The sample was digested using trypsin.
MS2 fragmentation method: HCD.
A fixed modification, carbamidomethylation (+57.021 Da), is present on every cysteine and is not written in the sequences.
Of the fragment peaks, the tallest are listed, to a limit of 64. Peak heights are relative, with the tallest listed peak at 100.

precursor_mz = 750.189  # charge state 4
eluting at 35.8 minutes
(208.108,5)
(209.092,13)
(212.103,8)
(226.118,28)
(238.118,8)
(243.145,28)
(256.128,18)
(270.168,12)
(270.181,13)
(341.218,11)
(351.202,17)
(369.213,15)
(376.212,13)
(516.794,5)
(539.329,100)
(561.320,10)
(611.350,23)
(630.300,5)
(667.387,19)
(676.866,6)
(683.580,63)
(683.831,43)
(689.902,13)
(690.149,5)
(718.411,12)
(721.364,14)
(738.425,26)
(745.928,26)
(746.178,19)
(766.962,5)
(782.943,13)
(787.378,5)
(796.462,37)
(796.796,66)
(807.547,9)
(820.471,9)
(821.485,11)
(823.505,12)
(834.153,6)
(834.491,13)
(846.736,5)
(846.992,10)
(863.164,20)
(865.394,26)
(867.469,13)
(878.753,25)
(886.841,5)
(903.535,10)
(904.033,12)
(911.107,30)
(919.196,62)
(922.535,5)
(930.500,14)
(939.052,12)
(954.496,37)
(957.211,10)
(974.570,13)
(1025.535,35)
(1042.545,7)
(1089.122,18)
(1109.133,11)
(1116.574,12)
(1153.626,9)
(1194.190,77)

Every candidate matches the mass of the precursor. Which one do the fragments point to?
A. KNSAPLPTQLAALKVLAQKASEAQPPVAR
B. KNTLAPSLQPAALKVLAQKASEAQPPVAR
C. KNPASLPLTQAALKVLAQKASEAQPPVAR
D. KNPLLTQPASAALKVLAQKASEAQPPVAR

C = KNPASLPLTQAALKVLAQKASEAQPPVAR. How many b and y ions match? 25 for A, 21 for B, 30 for C and 22 for D.

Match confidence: high
Peaks accounted for:
* 212.103 = NP internal
* 226.118 = b2-NH3
* 238.118 = PAS-H2O internal
* 243.145 = b2
* 256.128 = PAS internal
* 270.168 = y5++
* 369.213 = PASL internal
* 516.794 = b10-H2O++
* 539.329 = y5
* 561.320 = b11++
* 611.350 = b6
* 667.387 = y6
* 676.866 = y13++
* 738.425 = y7
* 745.928 = parent-NH3++++
* 746.178 = parent-NH3++++ M+1
* 766.962 = b15++
* 782.943 = y15++
* 796.462 = y23+++
* 796.796 = y23+++ M+1
* 820.471 = b24+++
* 821.485 = b8
* 823.505 = b16++
* 834.153 = y24+++
* 834.491 = y24+++ M+1
* 846.992 = y16++
* 863.164 = y25+++
* 867.469 = y8
* 886.841 = y26+++
* 903.535 = y17++
* 904.033 = y17++ M+1
* 919.196 = y27+++
* 922.535 = b9
* 939.052 = y18++
* 954.496 = y9
* 957.211 = y28+++
* 974.570 = y19++
* 1025.535 = y10
* 1089.122 = y21++
* 1153.626 = y11
* 1194.190 = y23++